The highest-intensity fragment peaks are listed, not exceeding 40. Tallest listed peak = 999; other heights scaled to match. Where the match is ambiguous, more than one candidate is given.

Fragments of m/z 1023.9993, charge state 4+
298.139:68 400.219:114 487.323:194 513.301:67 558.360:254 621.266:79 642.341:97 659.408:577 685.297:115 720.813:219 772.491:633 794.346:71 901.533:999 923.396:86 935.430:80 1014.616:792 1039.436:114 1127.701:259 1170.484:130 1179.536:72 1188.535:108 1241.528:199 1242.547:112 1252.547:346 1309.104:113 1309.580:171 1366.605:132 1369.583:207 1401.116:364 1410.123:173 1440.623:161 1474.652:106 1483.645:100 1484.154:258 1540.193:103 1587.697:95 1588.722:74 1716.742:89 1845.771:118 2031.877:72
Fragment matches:
| m/z | ion |
|---|---|
| 400.219 | internal ITAN |
| 487.323 | y4 |
| 558.360 | y5 |
| 621.266 | b11 2+ |
| 659.408 | y6 |
| 685.297 | b12 2+ |
| 720.813 | b13 2+ |
| 772.491 | y7 |
| 794.346 | b14 2+ |
| 901.533 | y8 |
| 923.396 | b16 2+ |
| 1014.616 | y9 |
| 1039.436 | b9 |
| 1127.701 | y10 |
| 1170.484 | b10 |
| 1241.528 | b11 |
| 1252.547 | b21 2+ |
| 1309.104 | b22 2+ |
| 1366.605 | b23 2+ |
| 1369.583 | b12 |
| 1401.116 | b24-H2O 2+ |
| 1410.123 | b24 2+ |
| 1440.623 | b13 |
| 1474.652 | b25-H2O 2+ |
| 1483.645 | b25 2+ |
| 1484.154 | b25 2+ 13C |
| 1540.193 | b26 2+ |
| 1587.697 | b14 |
| 1716.742 | b15 |
| 1845.771 | b16 |
| 2031.877 | b17 |
Best match: DVLGMQHEEMAQAFEEWNKTELDSFLIEITANILK, probability 99%
PTMs: none
Theoretical neutral mass: 4091.9860 Da
Intensity explained: 90%
Cleavages seen: 20 of 34
Neutral mass: 4091.968 Da

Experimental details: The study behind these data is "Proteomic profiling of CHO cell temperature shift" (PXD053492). This one is from Cricetulus griseus. Conditions of this sample: strain: CHO-K1 (monoclonal antibody producing); material: cells; medium: SFM-II; treatment: temperature shift to 31 °C. The digestion used trypsin. MS/MS on Orbitrap Eclipse, fragmentation by HCD.